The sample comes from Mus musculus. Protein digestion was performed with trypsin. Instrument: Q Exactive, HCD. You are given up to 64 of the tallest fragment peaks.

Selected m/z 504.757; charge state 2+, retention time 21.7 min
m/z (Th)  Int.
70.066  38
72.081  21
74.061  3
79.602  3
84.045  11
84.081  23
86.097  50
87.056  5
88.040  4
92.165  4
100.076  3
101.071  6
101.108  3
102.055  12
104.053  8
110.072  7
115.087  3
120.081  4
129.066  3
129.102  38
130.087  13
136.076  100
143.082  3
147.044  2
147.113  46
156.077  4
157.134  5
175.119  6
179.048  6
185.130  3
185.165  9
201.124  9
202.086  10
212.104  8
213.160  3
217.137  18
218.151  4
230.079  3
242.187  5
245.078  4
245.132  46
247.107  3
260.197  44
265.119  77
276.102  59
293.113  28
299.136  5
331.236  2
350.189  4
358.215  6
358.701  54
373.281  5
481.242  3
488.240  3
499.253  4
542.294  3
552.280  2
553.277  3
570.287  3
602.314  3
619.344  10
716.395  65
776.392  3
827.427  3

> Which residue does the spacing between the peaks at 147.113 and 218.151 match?
Gap: 71.038 | Match: alanine (A) | Residue mass: 71.037

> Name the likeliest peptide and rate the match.
- YEPNSSLAK (0.99)

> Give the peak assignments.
[(70.066, "imm(P)"), (84.045, "imm(E-H2O)"), (84.081, "imm(K-NH3)"), (86.097, "imm(L/I)"), (87.056, "imm(N)"), (101.108, "imm(K)"), (102.055, "imm(E)"), (129.102, "y1-H2O"), (130.087, "y1-NH3"), (136.076, "imm(Y)"), (147.113, "y1"), (157.134, "int(LA-CO)"), (185.130, "int(LA)"), (201.124, "y2-NH3"), (212.104, "int(PN)"), (218.151, "y2"), (265.119, "a2"), (293.113, "b2"), (299.136, "int(PNS)"), (331.236, "y3"), (350.189, "y7-NH3^2+"), (358.701, "y7^2+"), (499.253, "int(PNSSL)"), (570.287, "int(PNSSLA)"), (602.314, "y6-NH3"), (619.344, "y6"), (716.395, "y7"), (827.427, "y8-H2O")]